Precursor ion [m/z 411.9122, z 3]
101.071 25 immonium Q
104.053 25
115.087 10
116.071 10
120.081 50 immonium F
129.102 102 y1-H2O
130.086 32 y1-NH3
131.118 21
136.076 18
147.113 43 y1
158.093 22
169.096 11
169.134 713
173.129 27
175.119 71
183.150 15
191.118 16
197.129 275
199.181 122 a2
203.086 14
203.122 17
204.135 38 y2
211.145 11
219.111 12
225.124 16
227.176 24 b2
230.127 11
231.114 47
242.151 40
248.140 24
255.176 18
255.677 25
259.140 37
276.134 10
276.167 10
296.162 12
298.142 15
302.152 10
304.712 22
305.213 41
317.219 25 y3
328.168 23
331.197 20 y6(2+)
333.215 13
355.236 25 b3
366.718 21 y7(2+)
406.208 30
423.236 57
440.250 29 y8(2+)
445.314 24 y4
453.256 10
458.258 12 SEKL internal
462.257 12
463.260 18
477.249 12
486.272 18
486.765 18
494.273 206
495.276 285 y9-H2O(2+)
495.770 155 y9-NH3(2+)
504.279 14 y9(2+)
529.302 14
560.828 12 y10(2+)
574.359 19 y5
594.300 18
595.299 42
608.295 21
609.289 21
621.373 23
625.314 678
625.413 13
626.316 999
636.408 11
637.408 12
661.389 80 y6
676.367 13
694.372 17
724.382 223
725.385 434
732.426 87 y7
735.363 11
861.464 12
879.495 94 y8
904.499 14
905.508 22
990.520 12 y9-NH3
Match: LLQFASEKLGK - almost certain
PTMs: none | Calculated monoisotopic mass: 1232.7129 Da | Precursor mass error: +1.5 ppm | Backbone bonds with an ion: 10 of 10 | From protein: Translation initiation factor 2 subunit alpha (aIF2 alpha, Q6LWK2) | Measured neutral mass: 1232.715 Da | Stretches of unproven order: none

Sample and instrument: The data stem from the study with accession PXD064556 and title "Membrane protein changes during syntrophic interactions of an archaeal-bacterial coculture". The study's record names Nitratidesulfovibrio vulgaris str. Hildenborough and Methanococcus maripaludis S2. Conditions of this sample: treatment: monoculture; material: whole cells; medium: CCMA medium, anaerobic, 37 °C; time: stationary phase. Enzyme: trypsin. For these measurements the instrument was Orbitrap Exploris 480 and fragmentation was done by HCD.